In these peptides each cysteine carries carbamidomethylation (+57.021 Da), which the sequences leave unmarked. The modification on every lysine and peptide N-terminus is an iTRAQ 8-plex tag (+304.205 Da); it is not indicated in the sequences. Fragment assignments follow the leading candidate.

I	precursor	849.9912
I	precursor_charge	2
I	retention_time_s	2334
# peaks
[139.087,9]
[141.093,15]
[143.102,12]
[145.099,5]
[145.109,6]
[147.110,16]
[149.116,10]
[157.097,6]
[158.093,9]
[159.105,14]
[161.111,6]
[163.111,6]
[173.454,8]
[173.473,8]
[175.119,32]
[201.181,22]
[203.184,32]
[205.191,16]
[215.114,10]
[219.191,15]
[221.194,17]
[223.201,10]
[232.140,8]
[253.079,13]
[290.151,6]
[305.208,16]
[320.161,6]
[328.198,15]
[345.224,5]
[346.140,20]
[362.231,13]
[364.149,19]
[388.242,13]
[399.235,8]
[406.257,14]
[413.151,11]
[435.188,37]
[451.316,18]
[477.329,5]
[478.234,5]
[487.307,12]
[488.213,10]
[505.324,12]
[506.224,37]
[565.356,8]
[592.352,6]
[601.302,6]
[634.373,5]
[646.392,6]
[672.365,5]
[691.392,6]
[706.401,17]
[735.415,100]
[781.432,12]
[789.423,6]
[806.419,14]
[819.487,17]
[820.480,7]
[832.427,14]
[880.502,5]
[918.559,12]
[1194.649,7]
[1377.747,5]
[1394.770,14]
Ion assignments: 451.316 [y1], 706.401 [b4], 819.487 [b5], 406.257 [b1], 918.559 [b6], 505.324 [b2], 781.432 [y4], 487.307 [b2-H2O], 565.356 [y2], 1194.649 [y8], 592.352 [b3], 477.329 [a2], 880.502 [y5]
Assignment: TVSNLVSENK
Confidence in the match: 0.99
PTMs: only the fixed ones | Chemical formula: C59[13C]14H127N19[15N]2O24 | Monoisotopic mass: 1697.9773 Da | Precursor error: -5.6 ppm | Intensity explained: 17% | Cleavages seen: 8 of 9 | Observed mass: 1697.968 Da

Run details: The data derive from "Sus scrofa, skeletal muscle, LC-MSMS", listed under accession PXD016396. The origin of the sample is Sus scrofa domesticus. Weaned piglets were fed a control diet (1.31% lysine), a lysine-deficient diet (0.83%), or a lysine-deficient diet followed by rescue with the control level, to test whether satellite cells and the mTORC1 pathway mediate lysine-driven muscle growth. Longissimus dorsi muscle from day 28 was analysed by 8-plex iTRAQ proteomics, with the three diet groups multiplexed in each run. Recorded for this sample: run type: fraction series; strain: Duroc x Landrace x Large White crossbred; material: longissimus dorsi skeletal muscle; multiplexed diets: control (1.31% lysine), lysine deficiency (0.83% lysine), lysine rescue, pooled reference; fraction: 12. Proteins were digested with trypsin. MS instrument: Orbitrap Fusion | fragmentation: HCD.